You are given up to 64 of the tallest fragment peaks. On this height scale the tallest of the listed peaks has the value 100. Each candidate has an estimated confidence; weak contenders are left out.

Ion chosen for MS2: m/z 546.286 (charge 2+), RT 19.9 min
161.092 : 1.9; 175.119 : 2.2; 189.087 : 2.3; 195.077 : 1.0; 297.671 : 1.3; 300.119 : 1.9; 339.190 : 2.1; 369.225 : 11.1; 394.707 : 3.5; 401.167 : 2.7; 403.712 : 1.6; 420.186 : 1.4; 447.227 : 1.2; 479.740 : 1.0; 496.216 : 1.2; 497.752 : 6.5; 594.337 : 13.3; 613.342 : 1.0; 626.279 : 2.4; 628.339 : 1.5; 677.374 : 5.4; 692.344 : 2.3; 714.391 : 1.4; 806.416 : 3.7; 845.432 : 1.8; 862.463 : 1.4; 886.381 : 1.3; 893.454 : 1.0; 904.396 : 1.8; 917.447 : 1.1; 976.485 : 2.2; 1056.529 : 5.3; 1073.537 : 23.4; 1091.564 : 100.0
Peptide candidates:
* QTMTEVRAR, probability 0.90
PTMs: none
Theoretical neutral mass: 1090.5553 Da
Matched intensity: 51%
Backbone bonds with an ion: 2 of 8
Species: Homo sapiens
Residues whose order the peaks leave open: Q1-T2, M3-A8
Explained peaks:
175.119	y1+
613.342	y5-NH3+
714.391	y6-NH3+
845.432	y7-NH3+
862.463	y7+
917.447	b8+
1091.564	p+

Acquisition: The sample was taken from Homo sapiens. Experimental condition: material: primary tumor tissue (colon); clinical group: colorectal adenocarcinoma; extract: HLA class I peptides (W6/32 immunoprecipitation). Enzyme field: none; sample not digested. Run on Orbitrap Ascend.